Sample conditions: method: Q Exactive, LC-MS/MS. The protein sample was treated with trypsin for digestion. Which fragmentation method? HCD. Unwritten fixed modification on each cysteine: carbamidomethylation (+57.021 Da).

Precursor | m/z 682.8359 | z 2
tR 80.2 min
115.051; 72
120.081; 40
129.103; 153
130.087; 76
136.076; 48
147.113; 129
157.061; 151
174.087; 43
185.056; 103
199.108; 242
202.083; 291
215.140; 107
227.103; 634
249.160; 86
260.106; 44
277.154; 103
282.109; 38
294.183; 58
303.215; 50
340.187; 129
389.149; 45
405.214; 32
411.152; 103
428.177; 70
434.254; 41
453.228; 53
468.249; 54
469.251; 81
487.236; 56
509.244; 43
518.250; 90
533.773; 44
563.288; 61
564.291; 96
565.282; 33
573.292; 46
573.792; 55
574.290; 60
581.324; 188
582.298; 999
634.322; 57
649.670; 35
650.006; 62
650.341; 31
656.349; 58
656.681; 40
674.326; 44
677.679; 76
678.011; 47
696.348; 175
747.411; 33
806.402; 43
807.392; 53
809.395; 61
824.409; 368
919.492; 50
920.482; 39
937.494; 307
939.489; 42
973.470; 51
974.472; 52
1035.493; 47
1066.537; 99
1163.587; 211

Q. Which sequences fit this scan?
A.
1) SNPEIQDFMRK (99%)

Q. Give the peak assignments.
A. {"120.081": "immonium F", "129.103": "y1-H2O", "130.087": "y1-NH3", "147.113": "y1", "174.087": "a2", "185.056": "b2-NH3", "199.108": "PE-CO internal", "202.083": "b2", "227.103": "PE internal", "282.109": "b3-NH3", "303.215": "y2", "340.187": "PEI internal", "411.152": "b4-NH3", "428.177": "b4", "434.254": "y3", "468.249": "PEIQ internal", "469.251": "y7++", "533.773": "y8++", "573.292": "y9-H2O++", "573.792": "y9-H2O++ isotope", "574.290": "y9-H2O++ 2nd isotope", "581.324": "y4", "582.298": "y9++", "674.326": "precursor-NH3++", "696.348": "y5", "806.402": "y6-H2O", "824.409": "y6", "919.492": "y7-H2O", "937.494": "y7", "1066.537": "y8", "1163.587": "y9"}

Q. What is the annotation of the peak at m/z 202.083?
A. m/z 202.083 is labelled b2, which refers to the first 2 residues (SN), charge 1+.

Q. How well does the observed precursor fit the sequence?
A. The calculated value is m/z 682.8350, and the resulting error is +1.3 ppm.

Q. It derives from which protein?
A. Beta-hexosaminidase subunit alpha (HEXA, P06865), residues 331 to 341.

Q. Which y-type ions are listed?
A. y1, y2, y3, y4, y5, y6, y7, y8 and y9.